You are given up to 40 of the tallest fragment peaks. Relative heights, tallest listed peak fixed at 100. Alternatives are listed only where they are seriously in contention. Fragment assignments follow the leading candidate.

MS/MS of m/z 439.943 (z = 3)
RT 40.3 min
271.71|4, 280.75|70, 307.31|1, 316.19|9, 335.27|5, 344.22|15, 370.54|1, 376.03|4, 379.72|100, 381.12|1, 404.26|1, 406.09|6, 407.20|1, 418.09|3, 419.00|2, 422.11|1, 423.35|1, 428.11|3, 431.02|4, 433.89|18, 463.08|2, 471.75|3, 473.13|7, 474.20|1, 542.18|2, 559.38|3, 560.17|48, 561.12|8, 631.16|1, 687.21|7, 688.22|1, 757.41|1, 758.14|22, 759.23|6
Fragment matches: 376.03 y_1; 560.17 y_3; 280.75 y_3 2+; 344.22 b_1; 758.14 b_5; 379.72 b_5 2+; 471.75 b_7 2+; 406.09 b_6-H2O 2+; 316.19 a_1; 433.89 p-H2O 3+; 561.12 y_3 isotope; 759.23 b_5 isotope
Best candidate: [TMT6plex]-NVVSEALK[TMT6plex]
Posterior probability: 55%
Precursor neutral mass: 1316.807 Da

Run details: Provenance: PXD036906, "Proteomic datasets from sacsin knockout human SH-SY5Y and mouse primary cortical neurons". The sample under study is from Mus musculus. Proteolytic enzyme: trypsin. Fragmentation was done with CID. Fragment m/z values are accurate only to about 0.5.